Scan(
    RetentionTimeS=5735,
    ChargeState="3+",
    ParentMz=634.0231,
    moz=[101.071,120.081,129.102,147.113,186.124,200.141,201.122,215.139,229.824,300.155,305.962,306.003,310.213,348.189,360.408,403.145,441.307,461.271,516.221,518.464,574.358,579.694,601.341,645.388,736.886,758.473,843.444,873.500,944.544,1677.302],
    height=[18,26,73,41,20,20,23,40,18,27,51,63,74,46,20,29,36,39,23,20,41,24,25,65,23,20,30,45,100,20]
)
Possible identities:
1. ITLIC[Carbamidomethyl]NQIADLALLSNK [99%]
Modified residues: carbamidomethylation on C5
Elemental formula: C83H146N22O26S
Monoisotopic mass: 1899.0499 Da
Backbone bonds with an ion: 12 of 16
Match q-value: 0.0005
Fragment ions: 101.071 imm(Q), 129.102 y1-H2O, 147.113 y1, 201.122 internal-LS, 215.139 b2, 300.155 internal-IAD, 310.213 b3-H2O, 348.189 y3, 441.307 b4, 461.271 y4, 516.221 internal-IC[Carbamidomethyl]NQ, 574.358 y5, 601.341 b5, 645.388 y6, 758.473 y7, 843.444 b7, 873.500 y8, 944.544 y9

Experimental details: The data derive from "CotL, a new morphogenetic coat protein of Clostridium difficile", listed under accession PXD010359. The sample material stems from Clostridioides difficile 630. Experimental condition: strain: 630; material: spores; extract: total spore proteins, urea 8 M. The peptides come from proteins digested with trypsin. Fragmentation was carried out by HCD, with Q Exactive HF as the instrument.